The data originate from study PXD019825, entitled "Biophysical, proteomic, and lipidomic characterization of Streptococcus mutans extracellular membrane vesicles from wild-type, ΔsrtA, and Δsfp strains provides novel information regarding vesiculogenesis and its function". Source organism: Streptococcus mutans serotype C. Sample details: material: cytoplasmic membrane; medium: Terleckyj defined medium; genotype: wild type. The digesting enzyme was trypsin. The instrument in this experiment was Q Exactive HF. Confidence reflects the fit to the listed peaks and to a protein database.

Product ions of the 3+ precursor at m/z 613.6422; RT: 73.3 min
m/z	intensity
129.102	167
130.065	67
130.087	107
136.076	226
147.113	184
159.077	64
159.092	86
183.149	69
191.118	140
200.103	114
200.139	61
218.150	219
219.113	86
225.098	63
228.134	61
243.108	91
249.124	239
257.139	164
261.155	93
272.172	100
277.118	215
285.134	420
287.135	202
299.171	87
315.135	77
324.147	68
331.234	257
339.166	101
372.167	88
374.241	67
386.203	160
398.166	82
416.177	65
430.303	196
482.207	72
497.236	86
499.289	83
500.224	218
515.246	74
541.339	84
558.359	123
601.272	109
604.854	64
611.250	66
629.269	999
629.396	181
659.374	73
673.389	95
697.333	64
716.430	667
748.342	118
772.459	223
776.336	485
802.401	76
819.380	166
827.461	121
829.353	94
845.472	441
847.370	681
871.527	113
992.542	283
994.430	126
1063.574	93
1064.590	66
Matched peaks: 147.113 (y1 +K) | 218.150 (y2 +A) | 331.234 (y3 +L) | 430.303 (y4 +V) | 558.359 (y5 +Q) | 629.396 (y6 +A) | 716.430 (y7 +S) | 845.472 (y8 +E) | 992.542 (y9 +F) | 1063.574 (y10 +A) | 285.134 (b2 +HF) | 372.167 (b3 +S) | 500.224 (b4 +Q) | 629.269 (b5 +E) | 315.135 (b5++) | 776.336 (b6 +F) | 847.370 (b7 +A) | 129.102 (y1-H2O) | 130.087 (y1-NH3) | 200.139 (y2-H2O) | 541.339 (y5-NH3) | 827.461 (y8-H2O) | 611.250 (b5-H2O) | 257.139 (a2) | 601.272 (a5) | 748.342 (a6) | 819.380 (a7) | 159.077 (SA internal) | 191.118 (FA-CO internal) | 200.103 (AQ internal) | 219.113 (FA internal) | 228.134 (QV internal) | 249.124 (EF-CO internal) | 277.118 (EF internal) | 287.135 (SAQ internal) | 299.171 (AQV internal) | 386.203 (SAQV internal) | 416.177 (ESAQ internal)
Shortlist:
* HFSQEFAFESAQVLAK, probability 0.99
Monoisotopic mass: 1837.8999 Da; Precursor error: +2.6 ppm; Matched intensity: 77%; From protein: Phosphoglucomutase (IGS65_002860, A0AAX1K4R5); Position in protein: 94-109; Measured neutral mass: 1837.905 Da; Residues the ladder does not order: H1-F2